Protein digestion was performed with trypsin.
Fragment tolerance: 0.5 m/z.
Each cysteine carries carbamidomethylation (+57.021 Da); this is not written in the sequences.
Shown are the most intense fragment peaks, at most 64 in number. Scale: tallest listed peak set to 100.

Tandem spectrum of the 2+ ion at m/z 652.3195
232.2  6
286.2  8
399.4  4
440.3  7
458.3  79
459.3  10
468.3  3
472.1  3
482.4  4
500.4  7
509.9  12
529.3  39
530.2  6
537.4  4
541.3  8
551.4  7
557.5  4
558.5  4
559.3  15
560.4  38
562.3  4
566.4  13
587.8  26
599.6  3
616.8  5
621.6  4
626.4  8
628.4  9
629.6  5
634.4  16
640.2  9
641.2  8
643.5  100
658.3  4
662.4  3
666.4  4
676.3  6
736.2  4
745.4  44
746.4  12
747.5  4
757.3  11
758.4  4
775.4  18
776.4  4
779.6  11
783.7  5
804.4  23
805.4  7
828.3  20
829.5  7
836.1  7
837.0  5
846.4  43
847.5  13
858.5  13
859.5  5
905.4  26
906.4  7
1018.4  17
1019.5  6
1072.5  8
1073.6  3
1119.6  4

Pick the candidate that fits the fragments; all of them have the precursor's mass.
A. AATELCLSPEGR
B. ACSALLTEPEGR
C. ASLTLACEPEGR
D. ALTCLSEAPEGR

Selected: D, ALTCLSEAPEGR.

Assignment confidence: very strong, 99%
Peak labels: 643.5 -> p-H2O++, 458.3 -> y_4, 745.4 -> y_7, 846.4 -> b_8, 529.3 -> y_5, 560.4 -> y_10++, 828.3 -> b_8-H2O, 775.4 -> b_7, 1018.4 -> y_9, 559.3 -> b_5, 858.5 -> y_8, 847.5 -> b_8 isotope, 509.9 -> y_9++, 746.4 -> y_7 isotope, 757.3 -> b_7-H2O, 459.3 -> y_4 isotope, 628.4 -> b_6-H2O, 1072.5 -> b_10, 286.2 -> b_3, 541.3 -> b_5-H2O, 829.5 -> b_8-H2O isotope, 440.3 -> y_4-H2O, 1019.5 -> y_9 isotope, 232.2 -> y_2, 530.2 -> y_5 isotope, 859.5 -> y_8 isotope, 616.8 -> y_11++, 629.6 -> b_6-H2O isotope, 658.3 -> y_6, 758.4 -> b_7-H2O isotope, 776.4 -> b_7 isotope, 1119.6 -> y_10, 1073.6 -> b_10 isotope